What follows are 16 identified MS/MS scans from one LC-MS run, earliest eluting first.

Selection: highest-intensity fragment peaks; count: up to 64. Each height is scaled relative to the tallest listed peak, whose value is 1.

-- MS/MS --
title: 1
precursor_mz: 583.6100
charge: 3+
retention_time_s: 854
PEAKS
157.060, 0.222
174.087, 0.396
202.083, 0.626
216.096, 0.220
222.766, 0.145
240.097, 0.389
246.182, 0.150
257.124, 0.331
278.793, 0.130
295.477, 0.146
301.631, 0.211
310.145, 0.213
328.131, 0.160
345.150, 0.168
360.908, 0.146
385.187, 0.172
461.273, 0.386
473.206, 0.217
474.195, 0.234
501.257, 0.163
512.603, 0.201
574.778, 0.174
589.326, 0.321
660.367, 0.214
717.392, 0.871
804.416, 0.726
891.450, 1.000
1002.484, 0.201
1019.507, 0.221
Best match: NSGSQQQQSSGAQSQVK
Conf.: 99%
Lower-ranked matches: nothing close
Fragment assignments:
| m/z | ion |
|---|---|
| 891.450 | y9 |
| 717.392 | y7 |
| 804.416 | y8 |
| 202.083 | b2 |
| 174.087 | a2 |
| 461.273 | y4 |
| 257.124 | int. QQ |
| 589.326 | y5 |
| 474.195 | b5 |
| 1019.507 | y10 |
| 216.096 | int. SQ |
| 660.367 | y6 |
| 1002.484 | y10-NH3 |
| 501.257 | y10-H2O++ |
| 328.131 | b4-H2O |
| 246.182 | y2 |

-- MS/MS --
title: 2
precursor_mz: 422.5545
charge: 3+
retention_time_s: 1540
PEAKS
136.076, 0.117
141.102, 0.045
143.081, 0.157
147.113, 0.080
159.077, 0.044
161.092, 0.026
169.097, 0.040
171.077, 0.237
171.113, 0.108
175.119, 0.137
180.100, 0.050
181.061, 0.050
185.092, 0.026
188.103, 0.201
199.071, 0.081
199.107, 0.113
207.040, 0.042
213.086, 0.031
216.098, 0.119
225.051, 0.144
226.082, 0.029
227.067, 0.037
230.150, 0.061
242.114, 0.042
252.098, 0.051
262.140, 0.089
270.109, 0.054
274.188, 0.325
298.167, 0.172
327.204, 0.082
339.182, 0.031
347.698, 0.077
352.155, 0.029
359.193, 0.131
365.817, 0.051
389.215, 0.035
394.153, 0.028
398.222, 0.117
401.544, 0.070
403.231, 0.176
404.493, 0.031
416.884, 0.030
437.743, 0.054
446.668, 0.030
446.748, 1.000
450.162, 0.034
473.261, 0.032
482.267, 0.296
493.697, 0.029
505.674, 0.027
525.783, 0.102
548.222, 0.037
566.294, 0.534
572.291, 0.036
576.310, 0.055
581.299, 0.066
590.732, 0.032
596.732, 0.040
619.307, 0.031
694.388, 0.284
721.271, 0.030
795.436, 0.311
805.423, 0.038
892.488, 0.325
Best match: NTSAPTKYEVR
Conf.: 99%
Lower-ranked matches: nothing close
Fragment assignments:
| m/z | ion |
|---|---|
| 446.748 | y7++ |
| 566.294 | y4 |
| 892.488 | y7 |
| 274.188 | y2 |
| 795.436 | y6 |
| 482.267 | y8++ |
| 694.388 | y5 |
| 188.103 | a2 |
| 403.231 | y3 |
| 175.119 | y1 |
| 216.098 | b2 |
| 398.222 | y6++ |
| 136.076 | imm(Y) |
| 199.107 | int. PT |
| 171.113 | int. PT-CO |
| 525.783 | y9++ |
| 327.204 | int. PTK |
| 199.071 | b2-NH3 |
| 347.698 | y5++ |
| 230.150 | int. TK |
| 576.310 | y10++ |
| 437.743 | y7-H2O++ |
| 141.102 | int. AP-CO |
| 159.077 | int. SA |
| 169.097 | int. AP |
| 389.215 | y6-H2O++ |
| 473.261 | y8-H2O++ |
| 619.307 | int. PTKYE |
| 339.182 | y5-NH3++ |

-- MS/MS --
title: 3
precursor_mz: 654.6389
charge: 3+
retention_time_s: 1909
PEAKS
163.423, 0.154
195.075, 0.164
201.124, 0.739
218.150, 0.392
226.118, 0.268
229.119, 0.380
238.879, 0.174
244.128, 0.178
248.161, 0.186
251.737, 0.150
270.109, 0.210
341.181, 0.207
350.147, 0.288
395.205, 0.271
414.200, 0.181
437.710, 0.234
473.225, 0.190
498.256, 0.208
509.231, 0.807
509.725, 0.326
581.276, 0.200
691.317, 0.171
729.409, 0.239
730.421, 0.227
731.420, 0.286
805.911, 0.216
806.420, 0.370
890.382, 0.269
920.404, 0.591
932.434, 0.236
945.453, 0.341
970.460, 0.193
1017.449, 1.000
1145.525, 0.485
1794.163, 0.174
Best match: VEQSHHVGAPGDSYSYTK
Conf.: 90%
Lower-ranked matches: nothing close
Fragment assignments:
| m/z | ion |
|---|---|
| 1017.449 | y9 |
| 509.231 | y9++ |
| 201.124 | a2 |
| 920.404 | y8 |
| 1145.525 | y11 |
| 229.119 | b2 |
| 945.453 | b9 |
| 226.118 | int. GAP |
| 437.710 | b8++ |
| 270.109 | int. PGD |
| 498.256 | y4 |
| 581.276 | b5 |
| 473.225 | b9++ |
| 248.161 | y2 |
| 691.317 | y13++ |

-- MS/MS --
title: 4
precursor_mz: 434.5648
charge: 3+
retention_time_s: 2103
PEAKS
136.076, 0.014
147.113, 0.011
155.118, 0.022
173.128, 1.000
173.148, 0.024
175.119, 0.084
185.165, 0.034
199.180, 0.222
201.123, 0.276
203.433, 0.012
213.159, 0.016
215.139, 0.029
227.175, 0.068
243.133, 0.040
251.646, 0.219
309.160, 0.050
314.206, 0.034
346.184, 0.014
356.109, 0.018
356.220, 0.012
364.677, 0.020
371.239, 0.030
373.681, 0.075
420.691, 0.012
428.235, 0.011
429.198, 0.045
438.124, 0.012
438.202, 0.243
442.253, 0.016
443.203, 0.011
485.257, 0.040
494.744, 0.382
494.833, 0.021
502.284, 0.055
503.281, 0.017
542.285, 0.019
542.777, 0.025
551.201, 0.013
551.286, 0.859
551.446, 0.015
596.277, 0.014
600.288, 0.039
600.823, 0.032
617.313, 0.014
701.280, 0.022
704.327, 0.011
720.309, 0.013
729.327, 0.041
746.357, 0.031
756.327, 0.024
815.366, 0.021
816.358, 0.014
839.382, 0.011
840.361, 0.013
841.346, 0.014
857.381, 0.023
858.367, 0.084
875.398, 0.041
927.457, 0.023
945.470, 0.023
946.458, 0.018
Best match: TVLIEEDGGGRR
Conf.: 99%
Lower-ranked matches: nothing close
Fragment assignments:
| m/z | ion |
|---|---|
| 173.128 | a2 |
| 551.286 | y10++ |
| 494.744 | y9++ |
| 201.123 | b2 |
| 438.202 | y8++ |
| 199.180 | int. LI-CO |
| 251.646 | y5++ |
| 858.367 | y8-NH3 |
| 175.119 | y1 |
| 373.681 | y7++ |
| 227.175 | int. LI |
| 502.284 | y5 |
| 309.160 | y6++ |
| 429.198 | y8-H2O++ |
| 875.398 | y8 |
| 729.327 | y7-NH3 |
| 243.133 | y5-NH3++ |
| 485.257 | y5-NH3 |
| 600.288 | y6-NH3 |
| 185.165 | int. VL-CO |
| 314.206 | b3 |
| 600.823 | y11++ |
| 746.357 | y7 |
| 542.777 | y10-NH3++ |
| 857.381 | y8-H2O |
| 364.677 | y7-H2O++ |
| 542.285 | y10-H2O++ |
| 213.159 | int. VL |
| 617.313 | y6 |
| 356.220 | int. LIE |
| 428.235 | y4-NH3 |

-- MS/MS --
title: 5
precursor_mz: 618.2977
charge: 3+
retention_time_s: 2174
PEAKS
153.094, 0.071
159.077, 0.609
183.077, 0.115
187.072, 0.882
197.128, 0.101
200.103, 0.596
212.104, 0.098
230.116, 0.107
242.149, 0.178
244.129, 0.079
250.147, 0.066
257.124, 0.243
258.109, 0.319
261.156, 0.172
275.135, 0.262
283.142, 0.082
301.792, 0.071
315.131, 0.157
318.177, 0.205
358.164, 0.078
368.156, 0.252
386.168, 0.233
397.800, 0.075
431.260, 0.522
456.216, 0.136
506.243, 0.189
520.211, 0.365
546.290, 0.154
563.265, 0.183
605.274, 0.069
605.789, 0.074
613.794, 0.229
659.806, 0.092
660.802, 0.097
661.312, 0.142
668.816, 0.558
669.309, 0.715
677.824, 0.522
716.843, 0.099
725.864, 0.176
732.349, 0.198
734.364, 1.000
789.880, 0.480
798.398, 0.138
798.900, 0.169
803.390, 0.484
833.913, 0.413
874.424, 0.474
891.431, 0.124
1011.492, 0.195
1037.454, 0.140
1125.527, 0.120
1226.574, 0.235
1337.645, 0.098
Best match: ADAQIQTNHAAADDLGNK
Conf.: 99%
Lower-ranked matches: nothing close
Fragment assignments:
| m/z | ion |
|---|---|
| 734.364 | y14++ |
| 187.072 | b2 |
| 669.309 | y13-NH3++ |
| 159.077 | a2 |
| 200.103 | int. AQ |
| 668.816 | y13-H2O++ |
| 677.824 | y13++ |
| 431.260 | y4 |
| 803.390 | y8 |
| 789.880 | y15-NH3++ |
| 874.424 | y9 |
| 833.913 | y16++ |
| 258.109 | b3 |
| 368.156 | b4-H2O |
| 1226.574 | y12 |
| 386.168 | b4 |
| 613.794 | y12++ |
| 318.177 | y3 |
| 732.349 | y7 |
| 1011.492 | y10 |
| 506.243 | y10++ |
| 563.265 | y11++ |
| 242.149 | int. QI |
| 261.156 | y2 |
| 798.900 | y15++ isotope |
| 315.131 | int. DAQ |
| 546.290 | y5 |
| 661.312 | y6 |
| 798.398 | y15++ |
| 891.431 | y17++ |
| 1125.527 | y11 |
| 230.116 | a3 |
| 244.129 | y2-NH3 |
| 358.164 | y7-NH3++ |
| 605.274 | y12-NH3++ |

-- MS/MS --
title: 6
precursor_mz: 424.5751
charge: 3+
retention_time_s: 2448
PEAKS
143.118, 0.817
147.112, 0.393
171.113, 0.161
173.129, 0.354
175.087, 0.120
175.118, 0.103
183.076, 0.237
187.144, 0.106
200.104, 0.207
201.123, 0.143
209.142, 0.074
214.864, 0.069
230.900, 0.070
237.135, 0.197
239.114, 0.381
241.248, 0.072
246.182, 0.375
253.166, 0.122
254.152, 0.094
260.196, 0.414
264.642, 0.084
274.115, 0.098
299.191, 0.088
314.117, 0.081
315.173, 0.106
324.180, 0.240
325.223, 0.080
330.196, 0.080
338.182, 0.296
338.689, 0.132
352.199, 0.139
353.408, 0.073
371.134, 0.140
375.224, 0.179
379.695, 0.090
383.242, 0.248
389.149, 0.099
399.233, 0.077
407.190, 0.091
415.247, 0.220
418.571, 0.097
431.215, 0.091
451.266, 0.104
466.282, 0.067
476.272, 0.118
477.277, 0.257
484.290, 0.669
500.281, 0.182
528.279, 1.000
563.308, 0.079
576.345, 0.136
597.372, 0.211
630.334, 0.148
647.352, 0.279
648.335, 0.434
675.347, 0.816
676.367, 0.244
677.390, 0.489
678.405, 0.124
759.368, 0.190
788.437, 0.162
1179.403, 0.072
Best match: IREEFLTHVK
Conf.: 99%
Lower-ranked matches: nothing close
Fragment assignments:
| m/z | ion |
|---|---|
| 528.279 | b4 |
| 675.347 | b5 |
| 484.290 | y4 |
| 147.112 | y1 |
| 246.182 | y2 |
| 338.182 | b5++ |
| 647.352 | a5 |
| 383.242 | y3 |
| 597.372 | y5 |
| 500.281 | a4 |
| 788.437 | b6 |
| 352.199 | int. LTH |
| 253.166 | b2-NH3 |
| 451.266 | int. LTHV |
| 418.571 | prec-H2O+++ |
| 299.191 | y5++ |
| 264.642 | b4++ |
| 563.308 | b9++ |
| 399.233 | b3 |
| 466.282 | y4-H2O |

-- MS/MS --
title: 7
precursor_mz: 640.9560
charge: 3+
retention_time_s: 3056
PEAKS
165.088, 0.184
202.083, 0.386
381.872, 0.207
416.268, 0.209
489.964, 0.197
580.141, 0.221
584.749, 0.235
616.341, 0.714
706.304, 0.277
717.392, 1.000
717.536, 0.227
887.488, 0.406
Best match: SNSDENGDNTGLTAEQIR
Conf.: 90%
Lower-ranked matches: nothing close
Fragment assignments:
| m/z | ion |
|---|---|
| 717.392 | y6 |
| 616.341 | y5 |
| 887.488 | y8 |
| 202.083 | b2 |
| 416.268 | y3 |

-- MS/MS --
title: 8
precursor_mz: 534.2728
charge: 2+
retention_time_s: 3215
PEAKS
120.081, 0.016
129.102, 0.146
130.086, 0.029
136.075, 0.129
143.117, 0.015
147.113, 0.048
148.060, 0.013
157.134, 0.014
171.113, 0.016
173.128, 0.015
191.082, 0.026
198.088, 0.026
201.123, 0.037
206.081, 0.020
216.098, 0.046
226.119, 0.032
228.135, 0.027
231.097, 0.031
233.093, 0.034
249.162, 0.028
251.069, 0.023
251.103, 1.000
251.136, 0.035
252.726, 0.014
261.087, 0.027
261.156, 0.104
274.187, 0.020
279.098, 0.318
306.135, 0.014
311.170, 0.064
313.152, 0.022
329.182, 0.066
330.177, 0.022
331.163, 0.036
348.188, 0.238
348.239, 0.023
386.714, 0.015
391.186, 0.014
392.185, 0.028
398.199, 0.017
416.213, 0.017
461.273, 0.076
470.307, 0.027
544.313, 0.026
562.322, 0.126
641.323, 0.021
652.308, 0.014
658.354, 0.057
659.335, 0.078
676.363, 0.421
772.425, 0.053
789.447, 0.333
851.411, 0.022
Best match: DYINTISNK
Conf.: 99%
Lower-ranked matches: nothing close
Fragment assignments:
| m/z | ion |
|---|---|
| 251.103 | a2 |
| 676.363 | y6 |
| 789.447 | y7 |
| 279.098 | b2 |
| 348.188 | y3 |
| 129.102 | y1-H2O |
| 136.075 | imm(Y) |
| 562.322 | y5 |
| 261.156 | y2 |
| 659.335 | y6-NH3 |
| 461.273 | y4 |
| 329.182 | int. INT |
| 311.170 | int. INT-H2O |
| 658.354 | y6-H2O |
| 772.425 | y7-NH3 |
| 147.113 | y1 |
| 216.098 | int. NT |
| 201.123 | int. IS |
| 331.163 | y3-NH3 |
| 130.086 | y1-NH3 |
| 392.185 | b3 |
| 228.135 | int. IN |
| 261.087 | b2-H2O |
| 198.088 | int. NT-H2O |
| 544.313 | y5-H2O |
| 330.177 | y3-H2O |
| 416.213 | int. NTIS |
| 173.128 | int. IS-CO |
| 386.714 | y7-NH3++ |

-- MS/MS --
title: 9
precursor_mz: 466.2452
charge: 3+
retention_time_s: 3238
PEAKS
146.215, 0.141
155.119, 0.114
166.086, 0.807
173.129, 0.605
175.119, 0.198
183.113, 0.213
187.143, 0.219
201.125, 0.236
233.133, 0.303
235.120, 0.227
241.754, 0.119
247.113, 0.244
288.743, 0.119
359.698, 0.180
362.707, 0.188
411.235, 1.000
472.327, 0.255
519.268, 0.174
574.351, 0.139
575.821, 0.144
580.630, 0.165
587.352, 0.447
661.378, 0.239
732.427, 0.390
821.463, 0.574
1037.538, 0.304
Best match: VM(+15.99)ISEPHDALIR
Conf.: 99%
Lower-ranked matches: nothing close
Fragment assignments:
| m/z | ion |
|---|---|
| 411.235 | y7++ |
| 173.129 | int. IS-CO |
| 821.463 | y7 |
| 587.352 | y5 |
| 1037.538 | y9 |
| 472.327 | y4 |
| 247.113 | b2 |
| 201.125 | int. IS |
| 235.120 | int. PH |
| 183.113 | b2-CH4SO |
| 175.119 | y1 |
| 362.707 | y6++ |
| 519.268 | y9++ |
| 575.821 | y10++ |

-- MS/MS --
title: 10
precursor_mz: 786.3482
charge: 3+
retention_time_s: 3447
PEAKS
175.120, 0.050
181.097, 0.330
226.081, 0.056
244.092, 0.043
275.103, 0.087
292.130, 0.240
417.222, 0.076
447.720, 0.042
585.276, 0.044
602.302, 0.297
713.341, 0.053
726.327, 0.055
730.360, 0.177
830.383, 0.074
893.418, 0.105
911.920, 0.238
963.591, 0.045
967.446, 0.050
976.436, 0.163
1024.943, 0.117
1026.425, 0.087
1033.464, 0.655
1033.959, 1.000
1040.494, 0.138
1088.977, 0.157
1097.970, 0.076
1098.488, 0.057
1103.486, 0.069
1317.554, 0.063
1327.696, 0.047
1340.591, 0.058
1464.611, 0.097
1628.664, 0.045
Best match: YQNEYYRGQDFYQGQGQGR
Conf.: 99%
Lower-ranked matches: nothing close
Fragment assignments:
| m/z | ion |
|---|---|
| 1033.959 | y17++ isotope |
| 1033.464 | y17++ |
| 602.302 | y6 |
| 292.130 | b2 |
| 911.920 | y15++ |
| 730.360 | y7 |
| 976.436 | y16++ |
| 1088.977 | y18-NH3++ |
| 1040.494 | y9 |
| 1024.943 | y17-NH3++ |
| 893.418 | y8 |
| 1464.611 | b11 |
| 275.103 | b2-NH3 |
| 417.222 | y4 |
| 830.383 | y14++ |
| 1317.554 | b10 |
| 1340.591 | y12 |
| 226.081 | int. NE-H2O |
| 713.341 | y7-NH3 |
| 967.446 | y16-H2O++ |
| 175.120 | y1 |
| 585.276 | y6-NH3 |
| 244.092 | int. NE |

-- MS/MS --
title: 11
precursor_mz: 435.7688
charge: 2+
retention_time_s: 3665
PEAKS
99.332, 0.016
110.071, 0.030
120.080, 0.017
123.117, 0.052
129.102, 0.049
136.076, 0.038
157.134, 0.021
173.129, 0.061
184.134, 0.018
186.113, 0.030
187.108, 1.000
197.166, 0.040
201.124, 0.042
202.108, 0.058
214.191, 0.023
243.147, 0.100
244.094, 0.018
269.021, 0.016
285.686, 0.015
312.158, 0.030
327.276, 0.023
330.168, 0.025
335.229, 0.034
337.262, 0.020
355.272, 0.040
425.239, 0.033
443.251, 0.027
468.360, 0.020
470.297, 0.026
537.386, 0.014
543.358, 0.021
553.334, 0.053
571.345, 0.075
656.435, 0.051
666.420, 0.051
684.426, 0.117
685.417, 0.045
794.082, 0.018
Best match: KLIDTIPA
Conf.: 99%
Lower-ranked matches: nothing close
Fragment assignments:
| m/z | ion |
|---|---|
| 187.108 | y2 |
| 684.426 | b6 |
| 571.345 | b5 |
| 553.334 | b5-H2O |
| 666.420 | b6-H2O |
| 656.435 | a6 |
| 355.272 | b3 |
| 312.158 | int. IDT-H2O |
| 443.251 | int. LIDT |
| 470.297 | b4 |
| 330.168 | int. IDT |
| 214.191 | a2 |
| 327.276 | a3 |
| 337.262 | b3-H2O |

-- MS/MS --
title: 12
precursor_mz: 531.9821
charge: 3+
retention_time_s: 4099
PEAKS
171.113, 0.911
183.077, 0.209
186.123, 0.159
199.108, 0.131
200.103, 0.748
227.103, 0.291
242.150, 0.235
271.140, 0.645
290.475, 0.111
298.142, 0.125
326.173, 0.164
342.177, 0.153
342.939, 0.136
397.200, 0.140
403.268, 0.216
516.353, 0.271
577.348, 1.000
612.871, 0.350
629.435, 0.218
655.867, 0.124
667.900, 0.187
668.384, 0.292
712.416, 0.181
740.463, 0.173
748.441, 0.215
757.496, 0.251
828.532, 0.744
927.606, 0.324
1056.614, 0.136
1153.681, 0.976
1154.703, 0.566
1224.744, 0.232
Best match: VAAQAPEVAQILAGKK
Conf.: 99%
Lower-ranked matches: nothing close
Fragment assignments:
| m/z | ion |
|---|---|
| 577.348 | y11++ |
| 1153.681 | y11 |
| 171.113 | b2 |
| 200.103 | int. AQ |
| 828.532 | y8 |
| 271.140 | int. AAQ |
| 612.871 | y12++ |
| 927.606 | y9 |
| 668.384 | y13-NH3++ |
| 227.103 | int. PE |
| 516.353 | y5 |
| 757.496 | y7 |
| 242.150 | b3 |
| 1224.744 | y12 |
| 629.435 | y6 |
| 403.268 | y4 |
| 667.900 | y13-H2O++ |
| 712.416 | y14++ |
| 740.463 | y7-NH3 |
| 326.173 | int. PEV |
| 186.123 | int. GK |
| 342.177 | int. AAQA |
| 199.108 | int. PE-CO |
| 298.142 | int. APE |

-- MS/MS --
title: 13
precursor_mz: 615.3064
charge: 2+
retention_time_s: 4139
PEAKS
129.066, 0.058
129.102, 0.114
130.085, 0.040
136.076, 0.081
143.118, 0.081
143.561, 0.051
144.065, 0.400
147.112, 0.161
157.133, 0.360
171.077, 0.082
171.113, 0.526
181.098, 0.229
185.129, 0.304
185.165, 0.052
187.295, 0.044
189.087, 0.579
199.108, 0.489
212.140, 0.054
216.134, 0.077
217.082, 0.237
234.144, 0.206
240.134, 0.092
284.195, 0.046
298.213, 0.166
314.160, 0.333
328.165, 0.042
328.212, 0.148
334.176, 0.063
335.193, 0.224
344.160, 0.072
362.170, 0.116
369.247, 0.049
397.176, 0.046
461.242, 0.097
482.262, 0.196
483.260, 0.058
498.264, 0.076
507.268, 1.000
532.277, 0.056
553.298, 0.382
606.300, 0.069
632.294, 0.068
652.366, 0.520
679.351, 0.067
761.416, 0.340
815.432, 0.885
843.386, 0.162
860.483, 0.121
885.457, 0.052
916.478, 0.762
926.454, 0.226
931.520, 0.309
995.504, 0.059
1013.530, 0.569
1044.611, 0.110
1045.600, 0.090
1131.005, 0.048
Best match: DTPTYVAFTSK
Conf.: 99%
Lower-ranked matches: nothing close
Fragment assignments:
| m/z | ion |
|---|---|
| 507.268 | y9++ |
| 815.432 | y7 |
| 916.478 | y8 |
| 189.087 | a2 |
| 1013.530 | y9 |
| 171.113 | int. VA |
| 652.366 | y6 |
| 199.108 | int. TP |
| 553.298 | y5 |
| 217.082 | b2 |
| 181.098 | int. TP-H2O |
| 335.193 | y3 |
| 234.144 | y2 |
| 482.262 | y4 |
| 147.112 | y1 |
| 362.170 | int. PTY |
| 129.102 | y1-H2O |
| 461.242 | int. PTYV |
| 143.118 | int. VA-CO |
| 136.076 | imm(Y) |
| 216.134 | y2-H2O |
| 498.264 | y9-H2O++ |
| 344.160 | int. PTY-H2O |
| 606.300 | prec-H2O++ |
| 334.176 | int. YVA |
| 532.277 | int. PTYVA |
| 397.176 | b4-H2O |
| 130.085 | y1-NH3 |

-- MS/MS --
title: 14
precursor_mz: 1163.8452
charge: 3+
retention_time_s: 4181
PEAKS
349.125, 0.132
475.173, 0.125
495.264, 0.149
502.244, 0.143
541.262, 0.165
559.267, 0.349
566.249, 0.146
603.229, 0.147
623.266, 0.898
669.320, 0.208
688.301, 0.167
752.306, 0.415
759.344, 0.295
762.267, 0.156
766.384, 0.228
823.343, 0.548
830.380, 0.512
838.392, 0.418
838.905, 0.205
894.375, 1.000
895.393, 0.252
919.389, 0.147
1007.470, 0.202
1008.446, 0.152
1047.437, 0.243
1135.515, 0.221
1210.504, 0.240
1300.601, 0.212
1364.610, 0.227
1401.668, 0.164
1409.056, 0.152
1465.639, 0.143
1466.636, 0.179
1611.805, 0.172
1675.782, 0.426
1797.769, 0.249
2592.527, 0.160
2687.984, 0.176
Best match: DSSGQQSTQQYSQQSSSPLTNDQIAAEGPM(+15.99)M(+15.99)R
Conf.: 90%
Lower-ranked matches: nothing close
Fragment assignments:
| m/z | ion |
|---|---|
| 894.375 | y8 |
| 623.266 | y5 |
| 823.343 | y7 |
| 830.380 | y8-CH4SO |
| 1675.782 | y15 |
| 838.392 | y15++ |
| 752.306 | y6 |
| 559.267 | y10-H2O++ |
| 759.344 | y7-CH4SO |
| 1047.437 | b10 |
| 1210.504 | b11 |
| 1364.610 | y12 |
| 1135.515 | y10 |
| 1300.601 | y12-CH4SO |
| 669.320 | int. PLTNDQ |
| 1007.470 | y9 |
| 1466.636 | y13 isotope |
| 541.262 | int. PLTND |
| 603.229 | b6 |
| 919.389 | b9 |
| 566.249 | y4 |
| 502.244 | y4-CH4SO |
| 1465.639 | y13 |
| 475.173 | b5 |

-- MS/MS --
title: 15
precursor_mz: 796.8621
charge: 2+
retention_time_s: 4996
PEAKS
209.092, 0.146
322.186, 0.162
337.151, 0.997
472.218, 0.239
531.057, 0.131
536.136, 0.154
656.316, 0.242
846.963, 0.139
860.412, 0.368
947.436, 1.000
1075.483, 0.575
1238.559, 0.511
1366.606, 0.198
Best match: EPQYQSGFGNYFR
Conf.: 99%
Lower-ranked matches: nothing close
Fragment assignments:
| m/z | ion |
|---|---|
| 947.436 | y8 |
| 337.151 | b3-H2O |
| 1075.483 | y9 |
| 1238.559 | y10 |
| 860.412 | y7 |
| 656.316 | y5 |
| 1366.606 | y11 |
| 322.186 | y2 |
| 209.092 | b2-H2O |

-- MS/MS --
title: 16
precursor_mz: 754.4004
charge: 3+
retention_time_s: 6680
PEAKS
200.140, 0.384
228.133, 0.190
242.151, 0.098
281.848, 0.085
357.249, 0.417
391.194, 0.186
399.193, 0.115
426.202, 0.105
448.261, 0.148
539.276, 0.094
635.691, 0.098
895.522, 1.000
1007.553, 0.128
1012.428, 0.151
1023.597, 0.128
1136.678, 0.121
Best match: NLYTGQDYGLLQPNDVLPLK
Conf.: 90%
Lower-ranked matches: nothing close
Fragment assignments:
| m/z | ion |
|---|---|
| 895.522 | y8 |
| 357.249 | y3 |
| 200.140 | a2 |
| 228.133 | b2 |
| 391.194 | b3 |
| 1012.428 | b9 |
| 448.261 | y8++ |
| 1023.597 | y9 |
| 1136.678 | y10 |
| 242.151 | int. LQ |
| 539.276 | int. PNDVL |

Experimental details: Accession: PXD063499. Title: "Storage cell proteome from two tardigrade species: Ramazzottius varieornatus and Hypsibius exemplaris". Organisms in this study: Ramazzottius varieornatus and Hypsibius exemplaris. Recorded for this sample: material: storage cells; treatment: starved 48 h. Digestion enzyme: trypsin. Acquisition details: instrument Orbitrap Exploris 480, fragmentation HCD.